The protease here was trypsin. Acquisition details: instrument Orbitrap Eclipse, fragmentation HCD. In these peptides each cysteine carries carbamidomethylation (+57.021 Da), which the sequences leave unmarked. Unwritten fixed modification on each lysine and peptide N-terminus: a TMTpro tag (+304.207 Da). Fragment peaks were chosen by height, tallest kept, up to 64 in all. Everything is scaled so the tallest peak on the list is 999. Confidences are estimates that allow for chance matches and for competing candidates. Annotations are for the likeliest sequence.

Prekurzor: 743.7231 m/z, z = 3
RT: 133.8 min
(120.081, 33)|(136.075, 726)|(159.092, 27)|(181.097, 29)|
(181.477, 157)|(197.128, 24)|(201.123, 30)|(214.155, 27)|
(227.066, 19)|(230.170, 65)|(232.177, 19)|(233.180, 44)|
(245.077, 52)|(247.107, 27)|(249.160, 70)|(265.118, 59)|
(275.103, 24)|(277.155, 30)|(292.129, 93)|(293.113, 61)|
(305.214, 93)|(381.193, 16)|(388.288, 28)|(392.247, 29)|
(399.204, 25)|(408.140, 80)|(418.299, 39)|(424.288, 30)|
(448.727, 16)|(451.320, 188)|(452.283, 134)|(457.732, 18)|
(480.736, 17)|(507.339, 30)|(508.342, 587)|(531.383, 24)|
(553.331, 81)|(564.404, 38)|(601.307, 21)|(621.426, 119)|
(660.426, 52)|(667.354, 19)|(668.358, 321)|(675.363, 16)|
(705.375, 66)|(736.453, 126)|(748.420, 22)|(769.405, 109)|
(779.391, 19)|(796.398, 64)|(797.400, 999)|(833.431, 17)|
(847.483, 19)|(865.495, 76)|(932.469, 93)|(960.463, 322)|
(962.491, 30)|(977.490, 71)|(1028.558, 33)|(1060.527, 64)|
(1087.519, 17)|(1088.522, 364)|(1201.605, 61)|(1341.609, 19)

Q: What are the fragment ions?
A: 451.320 y1 +K, 508.342 y2 +G, 621.426 y3 +I, 736.453 y4 +D, 865.495 y5 +E, 1028.558 y6 +Y, 452.283 b1 +F, 553.331 b2 +T, 668.358 b3 +D, 797.400 b4 +E, 960.463 b5 +Y, 1088.522 b6 +Q, 1201.605 b7 +L, 847.483 y5-18, 779.391 b4-18, 424.288 a1, 769.405 a4, 932.469 a5, 1060.527 a6, 227.066 internal-DE-18, 245.077 internal-DE, 249.160 internal-LY-28, 265.118 internal-EY-28, 275.103 internal-EY-18, 277.155 internal-LY, 292.129 internal-YQ, 293.113 internal-EY, 408.140 internal-DEY, 120.081 immonium F, 136.075 immonium Y, 305.214 whole tag

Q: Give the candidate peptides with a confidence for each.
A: FTDEYQLYEDIGK - near certain

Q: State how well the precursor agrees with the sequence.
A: The error is -1.0 ppm relative to the theoretical m/z of 743.7239.